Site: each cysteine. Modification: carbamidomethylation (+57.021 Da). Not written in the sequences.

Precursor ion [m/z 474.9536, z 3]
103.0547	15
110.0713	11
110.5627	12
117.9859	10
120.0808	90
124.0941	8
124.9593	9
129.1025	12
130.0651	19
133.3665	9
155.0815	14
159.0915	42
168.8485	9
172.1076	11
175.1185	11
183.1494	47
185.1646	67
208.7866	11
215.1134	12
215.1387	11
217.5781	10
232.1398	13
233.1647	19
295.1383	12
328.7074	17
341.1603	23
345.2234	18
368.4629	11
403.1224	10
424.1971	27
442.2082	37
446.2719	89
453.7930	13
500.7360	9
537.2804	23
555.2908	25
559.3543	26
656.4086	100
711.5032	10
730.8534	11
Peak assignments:
175.1185	y1 +R
232.1398	y2 +G
345.2234	y3 +I
446.2719	y4 +T
559.3543	y5 +I
656.4086	y6 +P
328.7074	y6^2
215.1134	y2-NH3
185.1646	a2
155.0815	internal-PG
215.1387	internal-TL
341.1603	internal-PGW
442.2082	internal-PGWT
555.2908	internal-PGWTL
159.0915	W immonium
Potential peptides:
- LVPGWTLPITIGR (almost certain, 99%)
Modified residues: none; Calculated monoisotopic mass: 1421.8395 Da; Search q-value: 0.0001; Species: Sparus aurata; Observed mass: 1421.839 Da; Residues whose order the peaks leave open: L1-L7

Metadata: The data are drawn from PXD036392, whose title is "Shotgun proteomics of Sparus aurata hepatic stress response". Taxonomy: Sparus aurata. The sample: material: liver; trial: overcrowding; time: 54 days. Digestion enzyme: trypsin. The instrument used was Q Exactive.